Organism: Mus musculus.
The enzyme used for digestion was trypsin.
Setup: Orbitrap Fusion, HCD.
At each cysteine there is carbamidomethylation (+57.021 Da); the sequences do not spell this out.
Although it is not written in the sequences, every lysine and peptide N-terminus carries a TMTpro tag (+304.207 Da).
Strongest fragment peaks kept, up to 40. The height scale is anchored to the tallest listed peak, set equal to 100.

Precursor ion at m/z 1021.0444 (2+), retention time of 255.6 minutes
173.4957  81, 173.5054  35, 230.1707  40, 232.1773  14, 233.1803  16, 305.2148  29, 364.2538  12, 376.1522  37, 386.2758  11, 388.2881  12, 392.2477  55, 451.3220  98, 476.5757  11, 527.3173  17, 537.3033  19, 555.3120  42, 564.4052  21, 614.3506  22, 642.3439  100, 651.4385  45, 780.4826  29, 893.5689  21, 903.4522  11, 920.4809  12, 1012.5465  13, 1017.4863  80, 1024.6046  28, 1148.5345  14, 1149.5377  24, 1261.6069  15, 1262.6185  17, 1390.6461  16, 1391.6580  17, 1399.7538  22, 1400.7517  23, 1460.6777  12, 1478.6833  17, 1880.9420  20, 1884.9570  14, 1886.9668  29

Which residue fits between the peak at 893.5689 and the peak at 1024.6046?
The difference is 131.0357, which corresponds to methionine (M), residue mass 131.0405.

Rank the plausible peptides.
SYSPYDMLESIK
How sure: 0.99
Next best: none close

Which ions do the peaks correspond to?
- 305.2148: tag ion
- 364.2538: a1
- 376.1522: internal-PYD
- 392.2477: b1
- 451.3220: y1
- 527.3173: a2
- 537.3033: b2-H2O
- 555.3120: b2
- 564.4052: y2
- 614.3506: a3
- 642.3439: b3
- 651.4385: y3
- 780.4826: y4
- 893.5689: y5
- 1017.4863: b6
- 1024.6046: y6
- 1148.5345: b7
- 1261.6069: b8
- 1262.6185: b8 M+1
- 1390.6461: b9
- 1391.6580: b9 M+1
- 1399.7538: y9
- 1400.7517: y9 M+1

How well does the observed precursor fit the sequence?
By calculation the m/z is 1021.0440, which means an error of +0.4 ppm.

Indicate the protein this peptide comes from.
Annexin A2 (Anxa2, P07356), residues 234 to 245.

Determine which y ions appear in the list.
y1, y2, y3, y4, y5, y6 and y9.